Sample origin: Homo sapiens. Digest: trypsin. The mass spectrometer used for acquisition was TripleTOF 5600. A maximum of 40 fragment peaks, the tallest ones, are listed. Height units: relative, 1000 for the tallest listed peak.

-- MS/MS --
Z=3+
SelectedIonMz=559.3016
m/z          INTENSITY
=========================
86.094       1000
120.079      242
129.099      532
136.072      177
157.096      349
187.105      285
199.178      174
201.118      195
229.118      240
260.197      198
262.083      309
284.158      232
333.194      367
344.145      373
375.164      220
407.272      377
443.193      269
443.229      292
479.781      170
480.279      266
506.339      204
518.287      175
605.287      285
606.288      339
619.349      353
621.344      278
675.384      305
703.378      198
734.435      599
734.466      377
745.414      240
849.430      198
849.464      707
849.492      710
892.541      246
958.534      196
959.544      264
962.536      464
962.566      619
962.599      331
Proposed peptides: {"TC(+57.02)LMVLPSVQTIWK": "90%"}
Modified residues: carbamidomethylation on C2
Error: -0.4 ppm
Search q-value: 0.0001
Source protein: Caveolin-2 (CAV2, P51636)
Location: 121-134
Protein's organism: Homo sapiens
Observed mass: 1674.883 Da
Order taken from the database: T1-C2, M4-V5, P7-V9, Q10-I12, W13-K14
What each peak is: {"imm. L/I": 86.094, "b2": 262.083, "y2": 333.194, "b3": 375.164, "b5": 605.287, "y5": 675.384, "y8": 958.534}